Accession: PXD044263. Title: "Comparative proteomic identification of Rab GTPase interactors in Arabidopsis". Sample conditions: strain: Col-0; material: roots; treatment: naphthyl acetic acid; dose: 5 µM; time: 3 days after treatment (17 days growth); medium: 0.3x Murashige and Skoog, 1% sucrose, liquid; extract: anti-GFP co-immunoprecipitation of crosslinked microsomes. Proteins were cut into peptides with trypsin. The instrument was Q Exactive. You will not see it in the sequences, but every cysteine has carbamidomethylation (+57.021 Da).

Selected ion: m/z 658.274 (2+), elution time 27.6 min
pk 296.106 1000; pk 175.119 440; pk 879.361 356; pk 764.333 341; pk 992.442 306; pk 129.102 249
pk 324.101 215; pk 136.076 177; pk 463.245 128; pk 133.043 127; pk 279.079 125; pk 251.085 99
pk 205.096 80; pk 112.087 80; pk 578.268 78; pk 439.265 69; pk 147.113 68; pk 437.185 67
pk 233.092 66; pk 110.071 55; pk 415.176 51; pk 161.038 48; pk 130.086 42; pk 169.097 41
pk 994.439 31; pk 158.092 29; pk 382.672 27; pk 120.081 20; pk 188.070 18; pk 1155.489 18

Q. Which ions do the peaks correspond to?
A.
y1 175.119
y3 463.245
y4 578.268
y6 764.333
y6(2+) 382.672
y7 879.361
y8 992.442
b2 324.101
b3 437.185
y1-17 158.092
a1 133.043
a2 296.106
Imm-R-17 112.087
Imm-Y 136.076

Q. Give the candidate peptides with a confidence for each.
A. CYLDGEDCKR, probability 0.99

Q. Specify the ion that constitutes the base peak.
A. The signal at m/z 296.106 is annotated a2: the first 2 residues (CY), charge 1+, minus CO.

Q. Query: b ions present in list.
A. b2 and b3.

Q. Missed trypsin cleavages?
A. The missed-cleavage count is 1, with no cut after K9.

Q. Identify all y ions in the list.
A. y1, y3, y4, y6, y7 and y8.